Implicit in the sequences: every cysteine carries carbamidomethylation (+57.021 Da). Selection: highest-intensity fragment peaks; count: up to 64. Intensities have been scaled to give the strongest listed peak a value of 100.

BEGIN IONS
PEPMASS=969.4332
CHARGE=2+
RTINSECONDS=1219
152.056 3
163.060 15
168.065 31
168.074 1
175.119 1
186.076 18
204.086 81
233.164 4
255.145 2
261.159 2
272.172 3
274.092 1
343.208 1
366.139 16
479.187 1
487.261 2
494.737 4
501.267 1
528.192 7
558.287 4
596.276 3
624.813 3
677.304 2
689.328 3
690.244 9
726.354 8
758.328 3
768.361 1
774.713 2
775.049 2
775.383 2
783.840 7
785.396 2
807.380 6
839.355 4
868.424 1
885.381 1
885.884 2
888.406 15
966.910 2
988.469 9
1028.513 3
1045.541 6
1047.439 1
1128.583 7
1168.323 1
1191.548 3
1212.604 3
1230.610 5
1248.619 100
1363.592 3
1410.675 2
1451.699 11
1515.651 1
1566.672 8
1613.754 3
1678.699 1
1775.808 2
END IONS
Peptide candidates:
#1 FLPSN[+892.3172]GSAPR | 90%
Elemental formula: C80H128N16O39
Precursor error: -0.3 ppm
Matched intensity: 73%
Cleavages seen: 5 of 9
Precursor neutral mass: 1936.852 Da
Explained peaks:
175.12  y1
272.17  y2
343.21  y3
487.26  y5
785.40  y8
261.16  b2
255.15  y2-NH3
768.36  y8-NH3
233.16  a2
168.07  ox HexNAc-2H2O
186.08  ox HexNAc-H2O
204.09  ox HexNAc
366.14  ox HexHexNAc
528.19  ox Hex2HexNAc
624.81  Y1 2+
726.35  Y2 2+
807.38  Y3 2+
888.41  Y4 2+
1045.54  Y0
1248.62  Y1
1451.70  Y2
1613.75  Y3
1775.81  Y4

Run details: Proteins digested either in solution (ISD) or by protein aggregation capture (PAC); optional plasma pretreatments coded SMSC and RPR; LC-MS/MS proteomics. Protease for the digest: trypsin. Fragmentation: HCD.